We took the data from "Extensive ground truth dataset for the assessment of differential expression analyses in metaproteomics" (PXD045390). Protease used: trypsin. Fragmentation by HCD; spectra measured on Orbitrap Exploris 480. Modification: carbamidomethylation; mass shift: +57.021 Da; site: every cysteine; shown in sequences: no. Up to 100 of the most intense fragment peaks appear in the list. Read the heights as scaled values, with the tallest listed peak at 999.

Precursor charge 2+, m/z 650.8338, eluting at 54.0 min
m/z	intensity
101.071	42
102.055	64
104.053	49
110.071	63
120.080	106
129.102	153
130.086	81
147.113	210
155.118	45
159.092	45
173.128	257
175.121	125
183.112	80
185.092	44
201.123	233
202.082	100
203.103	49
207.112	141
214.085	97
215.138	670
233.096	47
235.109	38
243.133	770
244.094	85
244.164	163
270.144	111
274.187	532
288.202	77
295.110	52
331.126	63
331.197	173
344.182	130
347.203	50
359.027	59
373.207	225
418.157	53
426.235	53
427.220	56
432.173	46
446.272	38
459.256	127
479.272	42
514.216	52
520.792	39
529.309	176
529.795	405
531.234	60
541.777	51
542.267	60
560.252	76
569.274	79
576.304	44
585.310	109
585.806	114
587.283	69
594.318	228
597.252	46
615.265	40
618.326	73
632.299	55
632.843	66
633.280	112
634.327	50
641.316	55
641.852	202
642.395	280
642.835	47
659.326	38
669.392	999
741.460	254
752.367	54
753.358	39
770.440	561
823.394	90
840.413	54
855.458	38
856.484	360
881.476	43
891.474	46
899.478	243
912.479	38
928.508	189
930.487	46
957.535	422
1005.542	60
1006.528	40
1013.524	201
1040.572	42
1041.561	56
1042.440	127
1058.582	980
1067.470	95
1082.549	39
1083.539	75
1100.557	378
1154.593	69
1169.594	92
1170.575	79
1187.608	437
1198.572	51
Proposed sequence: LSSNETPLGASPK
How sure: 90%
Competing matches: none
Modified residues: none; Theoretical neutral mass: 1299.6670 Da; Cleavages seen: 9 of 12; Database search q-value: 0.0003; Order taken from the database: L1-S2, P7-L8, G9-A10
Peak labels:
- y(7), 669.392
- y(8), 770.440
- y(11), 1100.557
- a(2), 173.128
- y(9), 899.478
- b(2), 201.123
- y(1), 147.113
- y(10), 1013.524
- y(3), 331.197
- y(2), 244.164
- y(1)-H2O, 129.102
- y(5), 459.256
- b(3)-H2O, 270.144
- y(1)-NH3, 130.086
- b(2)-H2O, 183.112
- y(11)-NH3, 1083.539
- imm. E, 102.055
- internal SNE, 331.126
- y(11)-NH3++, 542.267
- internal SSNE, 418.157
- internal PLGAS, 426.235
- b(5)-NH3, 514.216
- y(11)-H2O++, 541.777
- internal SNET, 432.173
- y(9)-H2O, 881.476
- b(6)-NH3, 615.265
- y(11)-H2O, 1082.549
Likely also present: IETTDVLRPEK, charge 2, m/z 650.86; its peaks: b(2) 243.133, b(3) 344.182, y(3) 373.207, y(4) 529.309, b(5) 560.252, y(5) 642.395, b(6) 659.326, y(6) 741.460, y(7) 856.484, b(8) 928.508, y(8) 957.535, y(9) 1058.582